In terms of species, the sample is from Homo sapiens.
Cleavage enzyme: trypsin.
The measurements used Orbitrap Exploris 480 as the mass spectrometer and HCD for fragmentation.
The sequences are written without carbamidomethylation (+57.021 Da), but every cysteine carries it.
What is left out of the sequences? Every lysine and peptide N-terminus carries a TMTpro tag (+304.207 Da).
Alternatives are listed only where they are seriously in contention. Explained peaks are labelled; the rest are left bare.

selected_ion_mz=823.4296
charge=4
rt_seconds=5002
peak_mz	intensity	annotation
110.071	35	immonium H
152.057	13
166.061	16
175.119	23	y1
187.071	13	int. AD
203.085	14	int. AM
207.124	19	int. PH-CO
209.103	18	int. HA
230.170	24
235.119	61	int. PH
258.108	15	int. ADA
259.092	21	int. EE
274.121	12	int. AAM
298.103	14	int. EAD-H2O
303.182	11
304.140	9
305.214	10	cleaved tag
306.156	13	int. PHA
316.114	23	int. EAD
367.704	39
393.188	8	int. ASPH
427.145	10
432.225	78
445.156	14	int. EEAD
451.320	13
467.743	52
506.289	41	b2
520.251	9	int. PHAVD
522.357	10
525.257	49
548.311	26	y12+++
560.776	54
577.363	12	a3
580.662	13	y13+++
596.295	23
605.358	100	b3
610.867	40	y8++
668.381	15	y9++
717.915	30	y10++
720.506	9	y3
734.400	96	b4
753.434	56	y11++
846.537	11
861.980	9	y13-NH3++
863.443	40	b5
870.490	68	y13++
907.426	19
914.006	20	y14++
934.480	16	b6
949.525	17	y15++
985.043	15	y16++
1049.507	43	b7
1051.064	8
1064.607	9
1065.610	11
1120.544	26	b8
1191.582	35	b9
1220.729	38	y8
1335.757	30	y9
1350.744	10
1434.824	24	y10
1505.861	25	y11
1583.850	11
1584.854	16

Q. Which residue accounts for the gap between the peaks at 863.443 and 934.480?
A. gap=71.037; residue=alanine (A); residue mass=71.037

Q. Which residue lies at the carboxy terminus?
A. Residue: arginine (R).

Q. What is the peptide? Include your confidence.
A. SNVEEADAAMAASPHAVDGNTVELKR
Chance of being right: 99%

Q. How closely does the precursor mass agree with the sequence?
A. The computed m/z is 823.4287; the error is therefore +1.1 ppm.